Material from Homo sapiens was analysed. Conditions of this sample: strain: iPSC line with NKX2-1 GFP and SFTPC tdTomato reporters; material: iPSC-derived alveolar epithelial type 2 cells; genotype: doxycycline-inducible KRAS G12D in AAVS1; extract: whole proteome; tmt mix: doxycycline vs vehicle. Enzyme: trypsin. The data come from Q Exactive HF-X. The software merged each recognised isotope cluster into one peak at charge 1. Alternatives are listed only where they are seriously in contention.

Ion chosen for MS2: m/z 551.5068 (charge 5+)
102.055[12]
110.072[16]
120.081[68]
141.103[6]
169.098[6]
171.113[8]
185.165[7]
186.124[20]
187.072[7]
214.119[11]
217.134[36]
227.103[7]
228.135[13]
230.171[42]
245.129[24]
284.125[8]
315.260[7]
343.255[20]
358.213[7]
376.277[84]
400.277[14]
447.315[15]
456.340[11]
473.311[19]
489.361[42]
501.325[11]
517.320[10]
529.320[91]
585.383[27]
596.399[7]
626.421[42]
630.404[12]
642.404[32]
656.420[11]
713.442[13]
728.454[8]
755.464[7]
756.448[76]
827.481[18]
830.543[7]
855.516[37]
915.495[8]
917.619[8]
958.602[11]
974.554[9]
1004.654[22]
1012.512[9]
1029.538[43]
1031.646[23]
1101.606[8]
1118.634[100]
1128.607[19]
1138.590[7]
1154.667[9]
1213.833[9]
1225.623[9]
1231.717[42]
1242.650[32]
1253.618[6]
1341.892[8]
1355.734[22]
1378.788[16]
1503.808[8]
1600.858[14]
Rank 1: [+229.1629]-LGEINVIGEPFLNVNC[+57.0215]EHIK[+229.1629] (prob. 99%)
PTMs: a TMT 6/10/11-plex tag on the N-terminus, carbamidomethylation on C16 and a TMT 6/10/11-plex tag on K20
Elemental formula: C118[13C]8H203N29[15N]2O35S
Cleavages seen: 16 of 19
Order not shown by the fragments: I7-E9, P10-F11
Peak labels:
376.277 → y1
489.361 → y2
626.421 → y3
755.464 → y4
915.495 → y5
1029.538 → y6
1128.607 → y7
1242.650 → y8
1355.734 → y9
343.255 → b1
400.277 → b2
529.320 → b3
642.404 → b4
756.448 → b5
855.516 → b6
1154.667 → b9
1012.512 → y6-17
1225.623 → y8-17
315.260 → a1
501.325 → a3
728.454 → a5
171.113 → int. IG
186.124 → int. NV-28
187.072 → int. GE
214.119 → int. NV
217.134 → int. PF-28
227.103 → int. EP
228.135 → int. IN
245.129 → int. PF
284.125 → int. GEP
358.213 → int. PFL
102.055 → immonium E
110.072 → immonium H
120.081 → immonium F
230.171 → intact tag